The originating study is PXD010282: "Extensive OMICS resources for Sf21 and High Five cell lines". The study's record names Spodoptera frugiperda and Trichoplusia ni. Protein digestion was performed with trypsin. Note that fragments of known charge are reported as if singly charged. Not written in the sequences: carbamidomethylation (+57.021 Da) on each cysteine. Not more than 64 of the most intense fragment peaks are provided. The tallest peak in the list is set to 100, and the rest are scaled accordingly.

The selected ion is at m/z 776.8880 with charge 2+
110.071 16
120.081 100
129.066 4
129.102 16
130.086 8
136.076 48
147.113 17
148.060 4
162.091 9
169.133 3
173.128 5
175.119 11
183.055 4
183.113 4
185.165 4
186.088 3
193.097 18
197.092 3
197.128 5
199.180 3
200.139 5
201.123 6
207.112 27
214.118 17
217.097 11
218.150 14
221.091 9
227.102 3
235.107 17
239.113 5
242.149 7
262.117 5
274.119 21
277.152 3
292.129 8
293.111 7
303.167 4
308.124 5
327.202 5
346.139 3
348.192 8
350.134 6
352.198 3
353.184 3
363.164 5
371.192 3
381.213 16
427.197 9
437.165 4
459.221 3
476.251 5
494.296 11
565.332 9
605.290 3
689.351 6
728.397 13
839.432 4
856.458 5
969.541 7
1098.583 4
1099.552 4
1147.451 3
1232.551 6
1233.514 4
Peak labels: 120.081 [imm(F)]; 136.076 [imm(Y)]; 207.112 [a2]; 274.119 [b3-H2O]; 193.097 [int. GY-CO]; 147.113 [y1]; 235.107 [b2]; 129.102 [y1-H2O]; 381.213 [y3]; 218.150 [y2]; 728.397 [y6]; 217.097 [b2-H2O]; 494.296 [y4]; 565.332 [y5]; 221.091 [int. GY]; 130.086 [y1-NH3]; 292.129 [b3]; 348.192 [int. YAL]; 242.149 [int. LQ]; 293.111 [int. YE]; 969.541 [y8]; 201.123 [y2-NH3]; 350.134 [int. GYE]; 200.139 [y2-H2O]; 308.124 [int. SGY]; 363.164 [int. QYA]; 476.251 [int. LQYA]; 856.458 [y7]; 1098.583 [y9]; 839.432 [y7-NH3]; 437.165 [int. SGYE]; 353.184 [int. ELQ-H2O]; 371.192 [int. ELQ]; 277.152 [int. LY]
Sequence: FSGYELQYALYAK
Match probability: 99%
Formula: C75H105N15O21; Calculated mass: 1551.7609 Da; Precursor error: +0.3 ppm; Backbone bonds with an ion: 11 of 12; From protein: S-adenosylmethionine decarboxylase proenzyme (LOC118271757, A0A9R0ELV4); Residues: 335-347; Order not fixed by the main ion series: F1-S2